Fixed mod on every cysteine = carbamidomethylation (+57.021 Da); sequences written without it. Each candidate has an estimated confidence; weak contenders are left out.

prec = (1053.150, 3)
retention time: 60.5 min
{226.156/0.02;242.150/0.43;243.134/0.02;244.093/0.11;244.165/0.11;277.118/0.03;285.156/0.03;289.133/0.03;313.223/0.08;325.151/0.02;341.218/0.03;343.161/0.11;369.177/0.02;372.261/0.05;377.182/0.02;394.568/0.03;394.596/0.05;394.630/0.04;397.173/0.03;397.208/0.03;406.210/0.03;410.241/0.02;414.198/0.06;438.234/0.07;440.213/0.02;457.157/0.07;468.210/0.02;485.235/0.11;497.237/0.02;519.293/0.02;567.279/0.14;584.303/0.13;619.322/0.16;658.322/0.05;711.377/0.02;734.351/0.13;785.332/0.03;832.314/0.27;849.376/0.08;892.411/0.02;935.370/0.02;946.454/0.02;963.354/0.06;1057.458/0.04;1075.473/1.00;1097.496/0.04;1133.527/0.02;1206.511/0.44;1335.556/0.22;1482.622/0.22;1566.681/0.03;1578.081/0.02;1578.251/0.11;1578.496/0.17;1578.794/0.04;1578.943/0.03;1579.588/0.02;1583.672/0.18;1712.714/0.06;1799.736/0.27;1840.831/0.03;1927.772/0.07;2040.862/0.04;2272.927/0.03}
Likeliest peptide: VAAVNEVGTGAFLESETFEMPEDDSCKPK
Confidence in the match: high, 99%
PTMs: only the fixed ones
Chemical formula: C135H209N33O50S2
Share of listed intensity explained: 73%
Bond coverage: 15 of 28
Protein match: Titin (A0A5K4F423)
Protein positions: 4188-4216
Protein's organism: Schistosoma mansoni
Neutral mass: 3156.428 Da
Fragment matches:
226.156  y2-H2O
242.150  b3
243.134  internal-LE
244.093  internal-NE
244.165  y2
277.118  internal-FE
285.156  internal-AVN
289.133  internal-CK
313.223  a4
325.151  internal-VNE-H2O
341.218  b4
343.161  internal-VNE
372.261  y3
377.182  internal-TGAF
414.198  internal-AVNE
438.234  b5-NH3
457.157  internal-PEDD
567.279  b6-NH3
584.303  b6
619.322  y5
734.351  y6
849.376  y7
1057.458  y9-H2O
1075.473  y9
1206.511  y10
1335.556  y11
1482.622  y12
1583.672  y13
1712.714  y14
1799.736  y15

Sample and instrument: This one is from Schistosoma mansoni. Recorded for this sample: material: esophageal fragment; time: adult, 45 days after mouse infection. Proteins were proteolysed with trypsin.